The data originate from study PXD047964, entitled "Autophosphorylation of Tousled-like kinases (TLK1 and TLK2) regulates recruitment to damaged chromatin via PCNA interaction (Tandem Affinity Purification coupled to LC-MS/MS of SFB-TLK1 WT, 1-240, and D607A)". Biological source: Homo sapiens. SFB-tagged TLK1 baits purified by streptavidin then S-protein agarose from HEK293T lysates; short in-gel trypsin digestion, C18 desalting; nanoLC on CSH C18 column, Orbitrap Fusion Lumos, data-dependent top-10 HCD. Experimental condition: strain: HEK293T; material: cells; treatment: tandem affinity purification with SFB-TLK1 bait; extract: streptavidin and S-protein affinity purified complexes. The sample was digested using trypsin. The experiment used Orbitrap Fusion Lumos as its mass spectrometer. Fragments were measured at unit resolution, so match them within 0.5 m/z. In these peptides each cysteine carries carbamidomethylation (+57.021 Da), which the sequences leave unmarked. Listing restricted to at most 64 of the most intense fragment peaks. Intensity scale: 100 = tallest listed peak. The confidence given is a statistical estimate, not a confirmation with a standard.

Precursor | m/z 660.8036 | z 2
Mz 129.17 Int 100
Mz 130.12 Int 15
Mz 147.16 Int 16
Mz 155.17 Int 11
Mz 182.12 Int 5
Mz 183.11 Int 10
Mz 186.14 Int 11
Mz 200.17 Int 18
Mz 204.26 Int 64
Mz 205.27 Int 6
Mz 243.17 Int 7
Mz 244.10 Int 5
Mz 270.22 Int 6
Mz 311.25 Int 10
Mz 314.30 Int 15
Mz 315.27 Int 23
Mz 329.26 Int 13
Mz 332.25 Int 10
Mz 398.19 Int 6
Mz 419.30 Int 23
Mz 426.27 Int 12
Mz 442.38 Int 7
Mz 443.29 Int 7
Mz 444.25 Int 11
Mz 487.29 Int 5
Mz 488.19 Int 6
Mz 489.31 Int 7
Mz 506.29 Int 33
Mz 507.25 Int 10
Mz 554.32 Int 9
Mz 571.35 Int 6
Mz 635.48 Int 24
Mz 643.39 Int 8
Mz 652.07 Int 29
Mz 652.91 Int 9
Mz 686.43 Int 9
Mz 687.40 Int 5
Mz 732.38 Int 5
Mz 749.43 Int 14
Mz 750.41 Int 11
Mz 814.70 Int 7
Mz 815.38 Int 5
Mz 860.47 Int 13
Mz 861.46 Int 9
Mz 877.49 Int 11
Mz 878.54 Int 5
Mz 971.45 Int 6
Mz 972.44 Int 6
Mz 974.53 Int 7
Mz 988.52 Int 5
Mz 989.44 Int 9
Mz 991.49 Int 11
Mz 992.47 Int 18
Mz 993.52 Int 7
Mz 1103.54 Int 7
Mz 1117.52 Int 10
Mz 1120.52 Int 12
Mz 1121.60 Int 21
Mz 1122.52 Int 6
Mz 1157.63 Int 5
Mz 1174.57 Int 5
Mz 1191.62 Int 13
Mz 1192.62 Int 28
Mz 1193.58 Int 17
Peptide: KAENQN[Deamidated]ESSQGK [80%]; KAEN[Deamidated]QNESSQGK [20%]
Localization is not certain.
Organism: Homo sapiens
Matched peaks, assuming the first:
  129.17 y1-H2O
  147.16 y1
  182.12 b2-H2O
  183.11 b2-NH3
  186.14 y2-H2O
  200.17 b2
  204.26 y2
  311.25 b3-H2O
  314.30 y3-H2O
  315.27 y3-NH3
  329.26 b3
  332.25 y3
  419.30 y4
  426.27 b4-NH3
  489.31 y5-NH3
  506.29 y5
  507.25 y5 M+1
  554.32 b5-NH3
  571.35 b5
  635.48 y6
  652.07 prec-H2O++
  686.43 b6
  732.38 y7-H2O
  750.41 y7
  815.38 b7
  860.47 y8-H2O
  971.45 b9-H2O
  972.44 b9-NH3
  974.53 y9-H2O
  989.44 b9
  992.47 y9
  993.52 y9 M+1
  1103.54 y10-H2O
  1117.52 b10
  1121.60 y10
  1122.52 y10 M+1
  1157.63 b11-NH3
  1192.62 y11
  1193.58 y11 M+1